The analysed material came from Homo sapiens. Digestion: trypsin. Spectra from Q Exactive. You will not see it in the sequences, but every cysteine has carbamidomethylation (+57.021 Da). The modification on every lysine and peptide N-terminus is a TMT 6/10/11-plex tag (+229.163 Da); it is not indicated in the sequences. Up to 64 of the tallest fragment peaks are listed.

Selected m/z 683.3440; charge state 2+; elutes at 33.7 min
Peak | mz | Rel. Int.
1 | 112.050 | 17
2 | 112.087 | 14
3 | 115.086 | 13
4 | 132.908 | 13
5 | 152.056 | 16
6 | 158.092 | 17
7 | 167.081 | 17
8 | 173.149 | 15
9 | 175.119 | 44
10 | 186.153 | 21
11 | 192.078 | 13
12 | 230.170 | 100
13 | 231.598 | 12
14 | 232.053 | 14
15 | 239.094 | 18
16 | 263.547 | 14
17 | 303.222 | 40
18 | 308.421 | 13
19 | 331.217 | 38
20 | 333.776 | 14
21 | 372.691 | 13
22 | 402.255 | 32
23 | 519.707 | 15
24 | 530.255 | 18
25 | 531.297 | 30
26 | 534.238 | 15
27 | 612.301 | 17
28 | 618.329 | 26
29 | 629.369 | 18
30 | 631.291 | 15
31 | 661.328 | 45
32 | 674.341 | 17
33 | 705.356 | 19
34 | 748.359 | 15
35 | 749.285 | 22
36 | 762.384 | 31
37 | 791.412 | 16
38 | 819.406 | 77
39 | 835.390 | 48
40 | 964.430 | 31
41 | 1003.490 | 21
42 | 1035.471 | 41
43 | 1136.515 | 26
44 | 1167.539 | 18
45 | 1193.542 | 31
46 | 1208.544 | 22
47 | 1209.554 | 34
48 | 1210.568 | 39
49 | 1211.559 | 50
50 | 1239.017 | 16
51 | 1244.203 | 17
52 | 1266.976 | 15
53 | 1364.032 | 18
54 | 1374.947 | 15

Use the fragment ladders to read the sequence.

Precursor record: m/z 683.3440 | charge 2+ | neutral mass 1364.673 Da.

Reading the y ions from the C-terminus, with water plus a proton (19.018) as the start:
y1 175.119: +156.101 = R
y? 661.328: +486.209 = residues not identified by this step
y? 748.359: +87.031 = S
y? 835.390: +87.031 = S
y? 964.430: +129.040 = E
y? 1035.471: +71.041 = A
Last y ion to whole peptide (MH+): 330.21 = T with the terminal +229.16

b series, read from the N-terminus, beginning at a proton (1.007):
b1 331.217: +330.210 = T with the terminal +229.16
b2 402.255: +71.038 = A
b3 531.297: +129.042 = E
b4 618.329: +87.032 = S
b5 705.356: +87.027 = S
b6 762.384: +57.028 = G
b7 819.406: +57.022 = G
b9 1003.490: +184.084 = possibly P + S
Between the last b ion and the whole peptide (MH+ - H2O): 344.18 = residues not identified by this step

b 1003.490 plus y 175.119 differs from the neutral mass plus two protons by 188.08 = possibly G + M, or S + T

Reading, N- to C-terminus: TAESSGG[184.084 Da][188.08 Da]R (unresolved stretches are given as masses).

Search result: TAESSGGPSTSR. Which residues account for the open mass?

PS accounts for the 184.084 gap (calc. 184.085).
TS accounts for the 188.08 gap (calc. 188.080).
The whole peptide comes to 1364.673 Da, against 1364.673 measured.

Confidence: almost certain
Interpreted peaks:
mz,ion
112.09,R-NH3 immonium
158.09,y1-NH3
175.12,y1
230.17,intact tag
303.22,a1
331.22,b1
402.26,b2
530.26,y5-NH3
531.30,b3
618.33,b4
661.33,y7
674.34,parent-H2O(2+)
705.36,b5
748.36,y8
762.38,b6
791.41,a7
819.41,b7
835.39,y9
964.43,y10
1003.49,b9
1035.47,y11